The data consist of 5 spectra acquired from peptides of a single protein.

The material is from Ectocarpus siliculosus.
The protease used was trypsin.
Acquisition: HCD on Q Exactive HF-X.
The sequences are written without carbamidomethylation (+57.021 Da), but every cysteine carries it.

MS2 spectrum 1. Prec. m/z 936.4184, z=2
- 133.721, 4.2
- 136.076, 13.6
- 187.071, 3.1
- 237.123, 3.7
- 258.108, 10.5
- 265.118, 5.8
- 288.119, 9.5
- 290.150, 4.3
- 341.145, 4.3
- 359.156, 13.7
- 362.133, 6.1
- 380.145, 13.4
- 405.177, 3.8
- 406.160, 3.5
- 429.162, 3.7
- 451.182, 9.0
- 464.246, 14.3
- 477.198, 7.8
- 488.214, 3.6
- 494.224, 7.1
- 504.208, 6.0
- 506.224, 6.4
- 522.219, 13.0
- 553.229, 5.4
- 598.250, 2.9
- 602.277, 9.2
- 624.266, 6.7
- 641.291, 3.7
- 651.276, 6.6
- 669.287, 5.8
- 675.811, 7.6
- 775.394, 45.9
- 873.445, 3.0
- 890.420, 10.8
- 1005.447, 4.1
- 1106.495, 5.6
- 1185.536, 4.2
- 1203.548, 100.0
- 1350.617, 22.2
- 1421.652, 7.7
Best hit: YTDAAFPTDDPVDTTSR
Assignment confidence: 99%
Interpreted peaks:
* 136.076 = imm(Y)
* 187.071 = int(DA)
* 237.123 = a2
* 258.108 = int(DAA)
* 265.118 = b2
* 288.119 = int(TDA)
* 290.150 = int(AAF)
* 359.156 = int(TDAA)
* 362.133 = b3-H2O
* 380.145 = b3
* 405.177 = int(DAAF)
* 429.162 = int(PTDD)
* 451.182 = b4
* 464.246 = y4
* 494.224 = y9-H2O 2+
* 504.208 = b5-H2O
* 522.219 = b5
* 602.277 = y11 2+
* 641.291 = a6
* 651.276 = b6-H2O
* 669.287 = b6
* 675.811 = y12 2+
* 775.394 = y7
* 890.420 = y8
* 1005.447 = y9
* 1106.495 = y10
* 1185.536 = y11-H2O
* 1203.548 = y11
* 1350.617 = y12
* 1421.652 = y13

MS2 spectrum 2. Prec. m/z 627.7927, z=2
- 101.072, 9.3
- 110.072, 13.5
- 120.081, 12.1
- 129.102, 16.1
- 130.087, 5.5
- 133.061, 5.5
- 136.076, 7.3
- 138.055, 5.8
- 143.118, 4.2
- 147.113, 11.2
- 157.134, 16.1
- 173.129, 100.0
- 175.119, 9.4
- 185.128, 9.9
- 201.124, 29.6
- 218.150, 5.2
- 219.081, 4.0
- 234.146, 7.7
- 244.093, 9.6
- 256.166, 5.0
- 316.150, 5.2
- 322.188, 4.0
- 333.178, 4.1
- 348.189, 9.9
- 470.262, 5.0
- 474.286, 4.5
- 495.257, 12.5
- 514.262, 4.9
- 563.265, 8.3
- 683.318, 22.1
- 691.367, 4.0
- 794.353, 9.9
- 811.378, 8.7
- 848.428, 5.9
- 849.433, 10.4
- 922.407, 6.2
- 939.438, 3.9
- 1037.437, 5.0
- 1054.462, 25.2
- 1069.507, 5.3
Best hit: TVDQQGMFNSK
Assignment confidence: 99%
Interpreted peaks:
* 101.072 = imm(Q)
* 120.081 = imm(F)
* 129.102 = y1-H2O
* 130.087 = y1-NH3
* 147.113 = y1
* 173.129 = a2
* 201.124 = b2
* 234.146 = y2
* 244.093 = int(DQ)
* 316.150 = b3
* 348.189 = y3
* 495.257 = y4
* 683.318 = y6
* 794.353 = y7-NH3
* 811.378 = y7
* 922.407 = y8-NH3
* 939.438 = y8
* 1037.437 = y9-NH3
* 1054.462 = y9

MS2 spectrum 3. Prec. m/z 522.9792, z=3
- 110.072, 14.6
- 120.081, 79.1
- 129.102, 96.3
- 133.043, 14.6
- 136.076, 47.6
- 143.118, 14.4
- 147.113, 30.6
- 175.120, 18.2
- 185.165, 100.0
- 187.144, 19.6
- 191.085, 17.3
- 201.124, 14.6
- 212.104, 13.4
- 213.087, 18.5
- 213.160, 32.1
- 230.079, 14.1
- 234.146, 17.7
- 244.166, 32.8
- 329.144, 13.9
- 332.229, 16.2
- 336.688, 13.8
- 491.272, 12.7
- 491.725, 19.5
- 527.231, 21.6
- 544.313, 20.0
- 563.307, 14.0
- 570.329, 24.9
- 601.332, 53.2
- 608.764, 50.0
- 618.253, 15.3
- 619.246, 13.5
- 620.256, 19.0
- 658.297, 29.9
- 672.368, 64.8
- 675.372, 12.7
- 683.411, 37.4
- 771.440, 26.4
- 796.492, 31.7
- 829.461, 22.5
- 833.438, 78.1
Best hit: IKDNVLLVAGPDKGK
Assignment confidence: 99%
Interpreted peaks:
* 129.102 = y1-H2O
* 147.113 = y1
* 329.144 = int(DNV)
* 332.229 = y3
* 336.688 = y7 2+
* 544.313 = y5
* 570.329 = b5
* 601.332 = y6
* 672.368 = y7
* 683.411 = b6
* 771.440 = y8
* 796.492 = b7

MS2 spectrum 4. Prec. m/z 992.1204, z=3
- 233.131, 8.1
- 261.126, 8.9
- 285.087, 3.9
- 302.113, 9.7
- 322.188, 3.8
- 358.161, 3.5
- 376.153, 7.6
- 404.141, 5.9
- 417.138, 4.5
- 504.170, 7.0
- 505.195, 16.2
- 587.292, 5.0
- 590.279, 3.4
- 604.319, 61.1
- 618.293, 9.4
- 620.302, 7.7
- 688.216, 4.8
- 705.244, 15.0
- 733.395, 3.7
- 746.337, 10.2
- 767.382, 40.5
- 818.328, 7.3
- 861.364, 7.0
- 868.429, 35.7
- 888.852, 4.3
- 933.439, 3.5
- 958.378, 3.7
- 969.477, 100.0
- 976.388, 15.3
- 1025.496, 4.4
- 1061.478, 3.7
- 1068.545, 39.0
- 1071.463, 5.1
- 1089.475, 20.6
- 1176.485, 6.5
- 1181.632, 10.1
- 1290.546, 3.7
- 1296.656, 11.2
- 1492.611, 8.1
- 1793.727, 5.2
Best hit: M[Oxidation]LDELQDDISNSDWDLVTTYPNAFR
Assignment confidence: 99%
Interpreted peaks:
* 233.131 = a2
* 261.126 = b2
* 302.113 = int(DW)
* 322.188 = y2
* 358.161 = int(LDE)
* 376.153 = b3
* 404.141 = int(SNSD)
* 417.138 = int(DWD)
* 504.170 = int(SDWD)
* 505.195 = b4
* 587.292 = y5-NH3
* 604.319 = y5
* 746.337 = b6
* 767.382 = y6
* 861.364 = b7
* 868.429 = y7
* 958.378 = b8-H2O
* 969.477 = y8
* 976.388 = b8
* 1061.478 = a9
* 1068.545 = y9
* 1071.463 = b9-H2O
* 1089.475 = b9
* 1181.632 = y10
* 1290.546 = b11
* 1296.656 = y11
* 1492.611 = b13
* 1793.727 = b15

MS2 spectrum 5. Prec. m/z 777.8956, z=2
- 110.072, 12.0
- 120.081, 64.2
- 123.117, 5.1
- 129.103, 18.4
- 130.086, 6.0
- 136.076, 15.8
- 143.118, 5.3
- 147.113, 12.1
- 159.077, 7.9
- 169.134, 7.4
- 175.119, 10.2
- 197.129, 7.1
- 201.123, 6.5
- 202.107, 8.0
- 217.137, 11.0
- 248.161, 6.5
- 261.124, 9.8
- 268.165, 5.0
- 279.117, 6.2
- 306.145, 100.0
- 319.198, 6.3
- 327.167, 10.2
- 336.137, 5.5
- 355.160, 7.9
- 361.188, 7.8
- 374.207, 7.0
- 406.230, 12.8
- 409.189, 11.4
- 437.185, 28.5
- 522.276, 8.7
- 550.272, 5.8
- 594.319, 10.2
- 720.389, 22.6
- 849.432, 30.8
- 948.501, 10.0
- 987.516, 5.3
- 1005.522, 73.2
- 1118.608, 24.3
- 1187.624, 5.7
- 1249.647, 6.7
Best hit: TGFMIGVEGGSLSATK
Assignment confidence: 99%
Interpreted peaks:
* 120.081 = imm(F)
* 129.103 = y1-H2O
* 130.086 = y1-NH3
* 147.113 = y1
* 159.077 = b2
* 201.123 = int(SL)
* 248.161 = y2
* 279.117 = int(FM)
* 306.145 = b3
* 319.198 = y3
* 336.137 = int(GFM)
* 406.230 = y4
* 409.189 = a4
* 437.185 = b4
* 522.276 = a5
* 550.272 = b5
* 720.389 = y8
* 849.432 = y9
* 948.501 = y10
* 987.516 = y11-H2O
* 1005.522 = y11
* 1118.608 = y12
* 1249.647 = y13

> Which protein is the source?
Uncharacterized protein (Esi_0144_0067, D7FKJ3).

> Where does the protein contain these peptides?
MLDELQDDISNSDWDLVTTYPNAFR (140-164), YTDAAFPTDDPVDTTSR (173-189), IKDNVLLVAGPDKGK (272-286), TGFMIGVEGGSLSATK (287-302), TVDQQGMFNSK (329-339).

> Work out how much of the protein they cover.
84 of 348 residues covered (24%).